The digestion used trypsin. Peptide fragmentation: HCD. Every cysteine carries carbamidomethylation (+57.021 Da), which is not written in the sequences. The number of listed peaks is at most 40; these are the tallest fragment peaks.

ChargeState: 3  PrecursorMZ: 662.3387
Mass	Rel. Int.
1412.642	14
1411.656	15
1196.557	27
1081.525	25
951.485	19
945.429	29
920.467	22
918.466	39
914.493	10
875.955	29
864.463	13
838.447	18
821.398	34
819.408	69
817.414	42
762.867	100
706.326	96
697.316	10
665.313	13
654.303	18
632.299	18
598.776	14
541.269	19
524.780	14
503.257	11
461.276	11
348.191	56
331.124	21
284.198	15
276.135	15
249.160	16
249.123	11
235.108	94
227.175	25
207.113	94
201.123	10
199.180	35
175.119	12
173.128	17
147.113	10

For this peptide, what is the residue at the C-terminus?
R, that is, arginine.

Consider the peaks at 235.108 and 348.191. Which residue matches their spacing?
The distance between the peaks is 113.083, which fits the residue mass of leucine or isoleucine (L/I), 113.084.

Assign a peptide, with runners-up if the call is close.
AYILLSQDYTGKEEQAR
How sure: 99%

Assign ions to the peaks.
762.87 (y13²⁺), 706.33 (y12²⁺), 235.11 (b2), 207.11 (a2), 819.41 (y14²⁺), 348.19 (b3), 817.41 (y7), 918.47 (y8), 199.18 (int. IL-CO), 875.96 (y15²⁺), 1196.56 (y10), 227.18 (int. IL), 1081.53 (y9), 331.12 (int. SQD), 541.27 (y9²⁺), 632.30 (y5), 654.30 (y11-NH3²⁺), 173.13 (int. LS-CO), 1411.66 (y12), 598.78 (y10²⁺), 175.12 (y1), 461.28 (b4), 503.26 (y4), 201.12 (int. LS), 697.32 (y12-H2O²⁺)

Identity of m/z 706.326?
m/z 706.326, ion y12²⁺, the last 12 residues (SQDYTGKEEQAR), charge 2+.